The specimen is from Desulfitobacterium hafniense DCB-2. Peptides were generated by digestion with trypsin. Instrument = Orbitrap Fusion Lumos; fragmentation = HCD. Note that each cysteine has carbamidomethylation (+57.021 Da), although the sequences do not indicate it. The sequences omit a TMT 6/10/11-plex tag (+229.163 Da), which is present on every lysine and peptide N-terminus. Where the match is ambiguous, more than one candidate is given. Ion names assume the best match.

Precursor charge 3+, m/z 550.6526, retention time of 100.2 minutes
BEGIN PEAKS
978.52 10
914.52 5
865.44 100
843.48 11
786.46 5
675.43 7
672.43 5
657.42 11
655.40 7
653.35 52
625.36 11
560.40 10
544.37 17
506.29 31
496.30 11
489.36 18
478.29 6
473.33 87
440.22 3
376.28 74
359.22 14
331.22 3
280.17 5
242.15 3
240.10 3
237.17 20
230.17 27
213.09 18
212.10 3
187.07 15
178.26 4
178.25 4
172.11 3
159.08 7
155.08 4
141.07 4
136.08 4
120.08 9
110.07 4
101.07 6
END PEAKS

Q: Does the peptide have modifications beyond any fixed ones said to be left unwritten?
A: No, nothing to report.

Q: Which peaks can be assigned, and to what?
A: 376.28 (y1 +K); 473.33 (y2 +P); 237.17 (y2 2+); 544.37 (y3 +A); 672.43 (y4 +Q); 359.22 (b1 +E); 506.29 (b2 +F); 653.35 (b3 +F); 865.44 (b5 +PD); 978.52 (b6 +I); 655.40 (y4-NH3); 331.22 (a1); 478.29 (a2); 625.36 (a3); 213.09 (int(PD)); 242.15 (int(IQ)); 101.07 (Q immonium); 120.08 (F immonium); 230.17 (tag ion)

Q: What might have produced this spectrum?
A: EFFPDIQAPK
ID confidence: confident, 99%

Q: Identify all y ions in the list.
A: y1, y2, y3 and y4.